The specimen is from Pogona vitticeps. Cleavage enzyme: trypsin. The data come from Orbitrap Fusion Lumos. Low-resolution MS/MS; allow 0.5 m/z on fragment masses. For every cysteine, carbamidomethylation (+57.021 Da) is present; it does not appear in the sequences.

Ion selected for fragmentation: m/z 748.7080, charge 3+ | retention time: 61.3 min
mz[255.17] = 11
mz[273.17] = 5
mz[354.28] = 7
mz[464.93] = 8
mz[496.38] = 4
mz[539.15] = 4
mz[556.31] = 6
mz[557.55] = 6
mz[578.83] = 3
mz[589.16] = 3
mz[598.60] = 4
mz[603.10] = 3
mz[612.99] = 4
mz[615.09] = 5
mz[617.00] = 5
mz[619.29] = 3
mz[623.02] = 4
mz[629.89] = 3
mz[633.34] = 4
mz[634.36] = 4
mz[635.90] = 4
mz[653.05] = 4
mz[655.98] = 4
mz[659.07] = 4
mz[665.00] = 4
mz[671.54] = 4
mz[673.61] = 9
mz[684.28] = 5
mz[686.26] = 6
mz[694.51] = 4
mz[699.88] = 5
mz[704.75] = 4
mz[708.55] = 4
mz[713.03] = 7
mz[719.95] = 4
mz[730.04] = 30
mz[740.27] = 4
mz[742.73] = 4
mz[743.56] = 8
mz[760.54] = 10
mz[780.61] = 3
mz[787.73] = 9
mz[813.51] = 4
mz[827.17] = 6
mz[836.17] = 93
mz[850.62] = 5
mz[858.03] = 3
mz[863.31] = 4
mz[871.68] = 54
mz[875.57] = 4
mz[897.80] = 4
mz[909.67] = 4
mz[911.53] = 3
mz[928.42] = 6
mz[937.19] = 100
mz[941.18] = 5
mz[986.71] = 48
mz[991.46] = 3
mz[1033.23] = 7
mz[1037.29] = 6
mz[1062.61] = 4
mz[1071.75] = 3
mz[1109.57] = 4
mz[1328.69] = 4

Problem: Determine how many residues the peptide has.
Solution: 21 amino acid residues.

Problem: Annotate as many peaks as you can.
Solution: 760.54 is y7, 875.57 is y8, 673.61 is y12++, 730.04 is y13++, 787.73 is y14++, 836.17 is y15++, 871.68 is y16++, 937.19 is y17++, 986.71 is y18++, 273.17 is b3, 255.17 is b3-H2O, 354.28 is b4-H2O, 556.31 is b6-H2O

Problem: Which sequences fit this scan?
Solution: NGTVMAPDLPEMLDLAGTRSR (99%)

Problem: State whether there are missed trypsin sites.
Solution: 1 left uncut: after R19.

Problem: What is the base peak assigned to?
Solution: Ion: y17++. m/z: 937.19. Corresponds to the last 17 residues (MAPDLPEMLDLAGTRSR), charge 2+.